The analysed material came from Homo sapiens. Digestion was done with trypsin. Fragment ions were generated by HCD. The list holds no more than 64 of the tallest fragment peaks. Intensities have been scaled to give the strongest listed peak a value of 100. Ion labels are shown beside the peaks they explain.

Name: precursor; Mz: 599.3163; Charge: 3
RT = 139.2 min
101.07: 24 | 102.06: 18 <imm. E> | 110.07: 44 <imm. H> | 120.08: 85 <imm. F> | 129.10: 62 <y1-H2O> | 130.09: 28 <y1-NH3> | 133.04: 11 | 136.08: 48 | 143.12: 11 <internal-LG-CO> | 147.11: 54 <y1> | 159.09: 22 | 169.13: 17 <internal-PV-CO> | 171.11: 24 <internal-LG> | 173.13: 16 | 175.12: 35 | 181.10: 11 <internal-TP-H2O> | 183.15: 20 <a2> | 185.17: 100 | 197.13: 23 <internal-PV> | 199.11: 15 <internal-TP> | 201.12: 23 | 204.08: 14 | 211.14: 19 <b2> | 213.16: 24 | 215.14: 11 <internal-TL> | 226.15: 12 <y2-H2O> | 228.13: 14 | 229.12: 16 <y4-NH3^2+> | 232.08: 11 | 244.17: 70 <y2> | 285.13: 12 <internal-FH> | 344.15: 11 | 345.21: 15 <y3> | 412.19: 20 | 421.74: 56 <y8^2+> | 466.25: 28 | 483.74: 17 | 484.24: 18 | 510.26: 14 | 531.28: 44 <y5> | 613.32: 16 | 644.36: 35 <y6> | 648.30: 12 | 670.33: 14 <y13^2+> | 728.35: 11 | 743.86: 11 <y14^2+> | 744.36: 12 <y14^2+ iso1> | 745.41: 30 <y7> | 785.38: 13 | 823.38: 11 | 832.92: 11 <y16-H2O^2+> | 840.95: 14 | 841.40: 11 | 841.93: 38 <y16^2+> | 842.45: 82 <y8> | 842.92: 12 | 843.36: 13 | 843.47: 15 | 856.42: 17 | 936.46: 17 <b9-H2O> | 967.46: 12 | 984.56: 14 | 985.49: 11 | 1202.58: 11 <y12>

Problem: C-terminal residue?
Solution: That is lysine (K).

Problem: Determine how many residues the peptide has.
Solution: 17 residues long.

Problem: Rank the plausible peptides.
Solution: IPVFHN(deam)GSTPTLGETPK, probability 0.99

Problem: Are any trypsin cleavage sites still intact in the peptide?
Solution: Zero.

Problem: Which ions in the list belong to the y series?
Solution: y1, y2, y3, y5, y6, y7, y8, y12, y13, y14 and y16.

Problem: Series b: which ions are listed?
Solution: b2.

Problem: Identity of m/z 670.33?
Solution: That's y13^2+ at m/z 670.33, in other words the last 13 residues (HNGSTPTLGETPK), charge 2+.